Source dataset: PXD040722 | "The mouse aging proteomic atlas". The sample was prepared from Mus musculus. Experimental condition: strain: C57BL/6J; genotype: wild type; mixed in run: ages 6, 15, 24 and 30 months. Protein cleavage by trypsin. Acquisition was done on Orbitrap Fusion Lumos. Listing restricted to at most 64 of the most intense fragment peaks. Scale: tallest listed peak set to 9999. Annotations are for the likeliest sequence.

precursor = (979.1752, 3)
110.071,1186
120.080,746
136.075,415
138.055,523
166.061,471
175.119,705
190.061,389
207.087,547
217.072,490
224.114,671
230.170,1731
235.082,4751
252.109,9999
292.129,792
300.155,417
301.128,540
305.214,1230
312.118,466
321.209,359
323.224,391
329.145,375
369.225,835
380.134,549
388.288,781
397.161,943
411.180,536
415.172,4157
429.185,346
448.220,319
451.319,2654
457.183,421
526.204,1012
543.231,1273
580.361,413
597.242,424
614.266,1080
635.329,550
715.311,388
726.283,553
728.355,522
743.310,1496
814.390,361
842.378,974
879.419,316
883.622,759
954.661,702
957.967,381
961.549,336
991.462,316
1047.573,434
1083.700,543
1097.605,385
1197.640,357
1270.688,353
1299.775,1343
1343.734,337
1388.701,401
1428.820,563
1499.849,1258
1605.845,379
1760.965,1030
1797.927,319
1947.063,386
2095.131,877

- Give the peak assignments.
  451.319 = y1, 883.622 = y2, 954.661 = y3, 1083.700 = y4, 1299.775 = y6, 1428.820 = y7, 1499.849 = y8, 1760.965 = y10, 1947.063 = y12, 1047.573 = y13²⁺, 252.109 = b2, 415.172 = b3, 543.231 = b4, 614.266 = b5, 743.310 = b6, 842.378 = b7, 235.082 = b2-NH3, 397.161 = b3-H2O, 526.204 = b4-NH3, 597.242 = b5-NH3, 726.283 = b6-NH3, 224.114 = a2, 715.311 = a6, 292.129 = int YQ, 300.155 = int AEV, 301.128 = int HY, 329.145 = int QAE, 429.185 = int HYQ, 448.220 = int FSVN, 110.071 = imm(H), 120.080 = imm(F), 136.075 = imm(Y), 305.214 = intact tag

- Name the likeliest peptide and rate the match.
  1) NHYQAEVFSVNFAESEEAK(tmtpro)K(tmtpro) (99%)

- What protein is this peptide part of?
  Alpha-1-antitrypsin 1-1 (Serpina1a, P07758), residues 154 to 173; number of other genes with the same peptide: 4.